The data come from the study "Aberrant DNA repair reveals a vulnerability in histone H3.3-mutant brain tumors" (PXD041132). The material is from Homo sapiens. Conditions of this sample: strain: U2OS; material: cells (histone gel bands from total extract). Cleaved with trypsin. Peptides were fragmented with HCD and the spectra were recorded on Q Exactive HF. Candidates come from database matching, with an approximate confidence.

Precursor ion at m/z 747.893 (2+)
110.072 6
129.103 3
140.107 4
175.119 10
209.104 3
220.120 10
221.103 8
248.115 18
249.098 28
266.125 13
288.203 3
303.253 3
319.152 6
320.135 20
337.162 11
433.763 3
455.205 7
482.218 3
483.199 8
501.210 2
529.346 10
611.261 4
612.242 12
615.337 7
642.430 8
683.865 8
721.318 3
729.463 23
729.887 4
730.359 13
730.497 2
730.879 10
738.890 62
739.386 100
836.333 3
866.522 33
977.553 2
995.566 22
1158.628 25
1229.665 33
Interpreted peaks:
* 110.072 = H immonium
* 175.119 = y1
* 209.104 = internal HA
* 248.115 = b2-H2O
* 249.098 = b2-NH3
* 266.125 = b2
* 288.203 = y2
* 319.152 = b3-H2O
* 320.135 = b3-NH3
* 337.162 = b3
* 433.763 = y7++
* 482.218 = b4-H2O
* 483.199 = b4-NH3
* 501.210 = internal HAYE
* 529.346 = y4
* 611.261 = b5-H2O
* 612.242 = b5-NH3
* 615.337 = y10++
* 642.430 = y5
* 683.865 = y11++
* 729.463 = y6
* 738.890 = parent-H2O++
* 739.386 = parent-NH3++
* 836.333 = b7-NH3
* 866.522 = y7
* 977.553 = y8-H2O
* 995.566 = y8
* 1158.628 = y9
* 1229.665 = y10
Ranked matches:
#1 QHAYEHSLGK(prop)LR, probability 90%
Modified residues: propionylation on K10
Chemical formula: C66H103N21O19
Calculated monoisotopic mass: 1493.7739 Da
Share of listed intensity explained: 88%
Cleavages seen: 10 of 11
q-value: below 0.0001
Protein: Perilipin-3 (PLIN3, O60664)
Observed mass: 1493.771 Da